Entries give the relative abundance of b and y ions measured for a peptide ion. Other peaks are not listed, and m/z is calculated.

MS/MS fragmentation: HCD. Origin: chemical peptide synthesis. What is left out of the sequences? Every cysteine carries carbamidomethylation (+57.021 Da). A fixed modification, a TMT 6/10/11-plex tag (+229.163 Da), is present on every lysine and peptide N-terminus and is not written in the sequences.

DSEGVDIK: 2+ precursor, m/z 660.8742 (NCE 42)
489.360:1.00 = y2|832.389:0.93 = b6|376.276:0.83 = y1|345.197:0.64 = b1|618.293:0.38 = b4|561.272:0.34 = b3|604.387:0.28 = y3|432.229:0.22 = b2|717.362:0.21 = b5|760.477:0.13 = y5
976.551:0.13 = y7|945.473:0.11 = b7|703.455:0.04 = y4|889.519:0.03 = y6

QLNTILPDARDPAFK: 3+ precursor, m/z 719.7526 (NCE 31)
517.303:1.00 = y7++|691.434:0.13 = y4|733.912:0.12 = b11++|358.229:0.07 = b1|1124.651:0.07 = b8|376.276:0.04 = y1|686.403:0.04 = b4|799.488:0.04 = b5|912.572:0.04 = b6|471.313:0.03 = b2
900.514:0.03 = y14++|523.344:0.02 = y2|585.356:0.02 = b3|623.343:0.02 = y9++|676.398:0.02 = b10++|843.972:0.02 = y13++|346.221:0.01 = y4++|679.885:0.01 = y10++|806.461:0.01 = y5

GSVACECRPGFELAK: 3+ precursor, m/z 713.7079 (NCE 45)
473.292:1.00 = b3|374.224:0.92 = b2|544.329:0.91 = b4|376.276:0.80 = y1|447.313:0.67 = y2|704.360:0.48 = b5|287.192:0.42 = b1|833.402:0.38 = b6|560.397:0.35 = y3|990.582:0.30 = y7
689.440:0.18 = y4|993.433:0.13 = b7|893.529:0.12 = y6|653.861:0.07 = y9++|575.271:0.05 = b8++|790.363:0.05 = b12++

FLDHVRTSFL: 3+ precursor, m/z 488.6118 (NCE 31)
593.333:1.00 = b8++|666.867:0.92 = b9++|605.350:0.79 = b3|132.102:0.54 = y1|371.708:0.31 = b4++|722.420:0.31 = y6|623.351:0.29 = y5|430.243:0.23 = y7++|279.170:0.12 = y2|377.239:0.10 = b1
490.323:0.09 = b2|499.293:0.09 = b6++|742.409:0.07 = b4|549.817:0.06 = b7++|421.242:0.04 = b5++|859.478:0.04 = y7|487.756:0.01 = y8++

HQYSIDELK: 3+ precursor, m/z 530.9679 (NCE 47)
367.229:1.00 = b1|376.276:0.66 = y1|495.288:0.59 = b2|248.147:0.37 = b2++|489.360:0.28 = y2|733.429:0.15 = y4|618.402:0.13 = y3|184.118:0.10 = b1++|658.351:0.10 = b3|745.383:0.08 = b4
329.679:0.06 = b3++|373.195:0.06 = b4++|846.513:0.02 = y5|973.494:0.02 = b6